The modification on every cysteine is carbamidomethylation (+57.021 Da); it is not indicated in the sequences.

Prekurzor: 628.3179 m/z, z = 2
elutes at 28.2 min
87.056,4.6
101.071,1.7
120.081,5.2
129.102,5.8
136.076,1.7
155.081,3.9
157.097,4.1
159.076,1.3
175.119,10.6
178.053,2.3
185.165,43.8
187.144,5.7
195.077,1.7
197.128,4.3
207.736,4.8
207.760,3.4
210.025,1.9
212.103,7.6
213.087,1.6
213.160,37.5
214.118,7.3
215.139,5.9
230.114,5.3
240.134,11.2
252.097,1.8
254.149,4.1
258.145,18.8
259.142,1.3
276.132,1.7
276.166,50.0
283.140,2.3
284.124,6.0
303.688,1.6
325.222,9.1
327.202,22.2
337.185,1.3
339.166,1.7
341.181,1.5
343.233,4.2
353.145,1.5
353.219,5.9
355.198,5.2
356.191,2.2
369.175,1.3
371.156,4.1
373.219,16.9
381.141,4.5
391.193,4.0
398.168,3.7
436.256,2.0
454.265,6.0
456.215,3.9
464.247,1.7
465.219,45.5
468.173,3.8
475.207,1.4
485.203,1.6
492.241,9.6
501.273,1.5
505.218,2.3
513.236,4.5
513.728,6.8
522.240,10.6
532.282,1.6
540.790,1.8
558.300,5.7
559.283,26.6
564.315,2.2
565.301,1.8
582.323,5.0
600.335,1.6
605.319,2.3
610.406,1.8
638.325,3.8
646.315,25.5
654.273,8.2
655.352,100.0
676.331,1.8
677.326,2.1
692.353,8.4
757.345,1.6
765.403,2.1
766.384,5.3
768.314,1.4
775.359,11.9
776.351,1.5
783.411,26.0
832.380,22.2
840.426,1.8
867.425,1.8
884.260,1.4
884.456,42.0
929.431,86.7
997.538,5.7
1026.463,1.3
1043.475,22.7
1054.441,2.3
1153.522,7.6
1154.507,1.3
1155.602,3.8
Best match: LVNPGESPADTR
Estimated probability: 99%
Modifications: none | Molecular formula: C52H86N16O20 | Precursor mass error: +0.7 ppm | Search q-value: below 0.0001 | Protein match: CobQ/CobB/MinD/ParA nucleotide binding domain-containing protein (RAM_02565, A0A9R0NQY0) | Location: 167-178 | Neutral mass: 1254.621 Da
Peak identities: 175.119 = y1+ | 276.166 = y2+ | 391.193 = y3+ | 559.283 = y5+ | 646.315 = y6+ | 775.359 = y7+ | 832.380 = y8+ | 929.431 = y9+ | 465.219 = y9++ | 1043.475 = y10+ | 522.240 = y10++ | 213.160 = b2+ | 327.202 = b3+ | 259.142 = y2-NH3+ | 757.345 = y7-H2O+ | 456.215 = y9-H2O++ | 513.236 = y10-H2O++ | 513.728 = y10-NH3++ | 464.247 = b5-NH3+ | 185.165 = a2+ | 155.081 = PG internal | 212.103 = NP internal | 214.118 = VN internal | 284.124 = PGE internal | 371.156 = PGES internal | 398.168 = NPGE internal | 87.056 = immonium N
Probably mixed in: VGTLTQPGQPTR/2 at m/z 627.84, with 157.097 = b2+ | 258.145 = b3+ | 373.219 = y3+ | 558.300 = y5+ | 600.335 = b6+ | 655.352 = y6+ | 783.411 = y7+ | 884.456 = y8+ | 997.538 = y9+

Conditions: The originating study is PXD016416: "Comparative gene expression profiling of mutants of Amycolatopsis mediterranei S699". Biological source: Amycolatopsis mediterranei S699. Recorded for this sample: material: cells. Enzyme: trypsin. The mass spectrometer was Q Exactive.